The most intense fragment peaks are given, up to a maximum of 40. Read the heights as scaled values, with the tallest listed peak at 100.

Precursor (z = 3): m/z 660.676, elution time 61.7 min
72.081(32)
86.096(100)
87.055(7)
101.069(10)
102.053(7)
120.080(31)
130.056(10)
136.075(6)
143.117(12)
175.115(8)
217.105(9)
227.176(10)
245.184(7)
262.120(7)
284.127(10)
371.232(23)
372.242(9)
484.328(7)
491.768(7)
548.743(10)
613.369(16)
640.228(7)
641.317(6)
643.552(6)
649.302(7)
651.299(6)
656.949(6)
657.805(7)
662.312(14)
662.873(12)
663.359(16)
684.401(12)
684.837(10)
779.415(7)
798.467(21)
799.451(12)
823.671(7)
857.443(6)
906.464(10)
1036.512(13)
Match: GLEDHLLQEFNAEIPVR
ID confidence: probable, 90%
Other contenders: -
Modified residues: none | Monoisotopic mass: 1979.0112 Da | Bonds covered: 4 of 16 | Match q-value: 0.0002 | Protein: Protein translocase subunit SecA (secA, G4SYC8) | Measured neutral mass: 1979.006 Da | Residues the ladder does not order: G1-Q8, E9-N11, I14-R17
Peak identities: 72.08 -> imm. V, 86.10 -> imm. L/I, 87.06 -> imm. N, 101.07 -> imm. Q, 120.08 -> imm. F, 143.12 -> a2, 227.18 -> int. LL, 262.12 -> int. FN, 484.33 -> y4, 613.37 -> y5, 684.40 -> y6, 906.46 -> b8

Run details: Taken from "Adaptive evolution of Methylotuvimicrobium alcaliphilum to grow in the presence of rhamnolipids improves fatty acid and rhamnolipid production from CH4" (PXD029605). Sample: Methylotuvimicrobium alcaliphilum 20Z. The sample: material: cells; medium: Pi medium with methane. Digestion protease: trypsin. Spectra from 6550 iFunnel Q-TOF LC/MS.